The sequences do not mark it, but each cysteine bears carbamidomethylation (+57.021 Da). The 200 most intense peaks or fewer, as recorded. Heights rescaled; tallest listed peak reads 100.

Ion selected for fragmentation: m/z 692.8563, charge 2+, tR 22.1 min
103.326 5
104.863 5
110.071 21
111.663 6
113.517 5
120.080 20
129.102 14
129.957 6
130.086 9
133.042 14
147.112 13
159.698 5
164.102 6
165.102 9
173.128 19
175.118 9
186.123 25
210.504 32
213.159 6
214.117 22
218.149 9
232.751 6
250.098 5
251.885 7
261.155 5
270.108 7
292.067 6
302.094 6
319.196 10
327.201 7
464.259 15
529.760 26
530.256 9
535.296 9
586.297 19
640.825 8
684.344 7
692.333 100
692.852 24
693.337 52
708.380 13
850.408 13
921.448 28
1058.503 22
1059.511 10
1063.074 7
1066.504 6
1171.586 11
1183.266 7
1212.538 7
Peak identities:
110.071: H immonium
129.102: y1-H2O
130.086: y1-NH3
147.112: y1
186.123: a2
213.159: int VL
214.117: b2
218.149: y2
319.196: y3
327.201: b3
464.259: b4
529.760: y10^2
535.296: b5
586.297: y11^2
684.344: prec-NH3^2
692.852: prec^2
850.408: y8
921.448: y9
1058.503: y10
1059.511: y10+i
1066.504: b10
1171.586: y11
Sequence: NVLHASDSLETAK
Estimated confidence: 99%
Other contenders: none
Error: -1.0 ppm | Share of listed intensity explained: 46% | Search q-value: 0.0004 | Protein match: Nucleoside diphosphate kinase (LOC116296968, A0A6P8I8H1) | Location: 116-128 | Residues whose order the peaks leave open: N1-V2, S6-E10

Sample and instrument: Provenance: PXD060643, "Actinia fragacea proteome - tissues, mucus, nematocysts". Species: Actinia fragacea. Sample conditions: extract: SDT buffer protein extract, trypsin digest. Protease for the digest: trypsin. Which instrument? Q Exactive HF.